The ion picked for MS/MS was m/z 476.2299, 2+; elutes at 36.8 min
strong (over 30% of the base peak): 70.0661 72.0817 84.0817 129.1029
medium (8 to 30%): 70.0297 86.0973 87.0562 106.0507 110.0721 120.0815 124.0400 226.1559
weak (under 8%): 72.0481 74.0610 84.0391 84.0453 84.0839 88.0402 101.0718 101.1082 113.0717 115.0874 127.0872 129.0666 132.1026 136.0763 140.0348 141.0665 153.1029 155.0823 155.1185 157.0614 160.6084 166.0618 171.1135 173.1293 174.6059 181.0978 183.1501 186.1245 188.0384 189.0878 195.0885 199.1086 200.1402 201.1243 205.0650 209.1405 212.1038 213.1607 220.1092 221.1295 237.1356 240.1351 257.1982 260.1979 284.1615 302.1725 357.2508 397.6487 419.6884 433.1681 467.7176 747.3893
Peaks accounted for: 132.10 [y1], 260.20 [y2], 357.25 [y3], 747.39 [y7], 205.07 [b2], 141.07 [b2-64], 467.72 [prec-17^2], 70.07 [imm P], 74.06 [imm T], 84.08 [imm K-17], 86.10 [imm L/I], 88.04 [imm D], 101.11 [imm K]
Top hit: GM(+15.99)DSSTPKL (prob. 0.95)
PTMs: oxidation on M2
Molecular formula: C38H66N10O16S
Monoisotopic mass: 950.4379 Da
Precursor error: +7.7 ppm
Backbone bonds with an ion: 4 of 8
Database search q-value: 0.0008
Protein match: Cell division cycle 7-related protein kinase (CDC7, O00311)
Location: 467-475
Protein's organism: Homo sapiens
Neutral mass: 950.445 Da
Order not fixed by the main ion series: G1-M2, D3-T6

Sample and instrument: The sample was sourced from Homo sapiens. Experimental condition: strain: HAP1; material: cultured cells; extract: HLA class I immunopeptides (W6/32 immunoprecipitation). Proteolytic digestion was not part of the sample preparation. Which instrument and fragmentation? Q Exactive HF and HCD.